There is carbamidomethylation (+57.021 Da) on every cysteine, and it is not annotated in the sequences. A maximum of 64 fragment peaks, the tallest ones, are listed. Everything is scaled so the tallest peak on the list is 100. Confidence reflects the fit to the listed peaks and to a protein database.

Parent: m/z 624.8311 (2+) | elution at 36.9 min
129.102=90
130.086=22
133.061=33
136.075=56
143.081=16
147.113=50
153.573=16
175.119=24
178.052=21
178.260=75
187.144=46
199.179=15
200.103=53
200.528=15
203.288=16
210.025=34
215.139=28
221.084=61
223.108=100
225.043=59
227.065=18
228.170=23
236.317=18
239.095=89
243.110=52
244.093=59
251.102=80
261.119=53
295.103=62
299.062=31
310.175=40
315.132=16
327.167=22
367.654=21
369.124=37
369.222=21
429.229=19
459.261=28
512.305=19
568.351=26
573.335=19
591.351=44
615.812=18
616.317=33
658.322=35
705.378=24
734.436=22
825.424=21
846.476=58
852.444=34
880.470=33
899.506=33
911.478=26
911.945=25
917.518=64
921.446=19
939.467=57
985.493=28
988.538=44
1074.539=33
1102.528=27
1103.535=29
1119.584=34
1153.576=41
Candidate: SYVKLPSAAAQN
Probability correct: 0.99
Lower-ranked matches: none
Share of listed intensity explained: 35% | Cleavages seen: 7 of 11 | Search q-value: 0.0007 | Protein: Large ribosomal subunit protein uL2m (Mrpl2, Q9D773) | Protein positions: 295-306 | Taxon: Mus musculus | Order not shown by the fragments: S1-Y2, K4-L5, P6-A8
Marked peaks:
y1+: 133.061
y2+: 261.119
y7+: 658.322
y9+: 899.506
b2+: 251.102
b5+: 591.351
b8+: 846.476
b9+: 917.518
b9++: 459.261
b10+: 988.538
y2-H2O+: 243.110
y2-NH3+: 244.093
y3-NH3+: 315.132
b5-H2O+: 573.335
a2+: 223.108
precursor-NH3++: 616.317
int(PSAA): 327.167
Imm-Y: 136.075

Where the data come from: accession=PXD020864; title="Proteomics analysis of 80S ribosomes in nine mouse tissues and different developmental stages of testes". The sample under study is from Mus musculus. Recorded for this sample: material: kidney; time: adult; extract: 80S ribosome (monosome) proteins. Cleavage enzyme: trypsin. How were the spectra acquired? On Orbitrap Fusion Lumos, using HCD.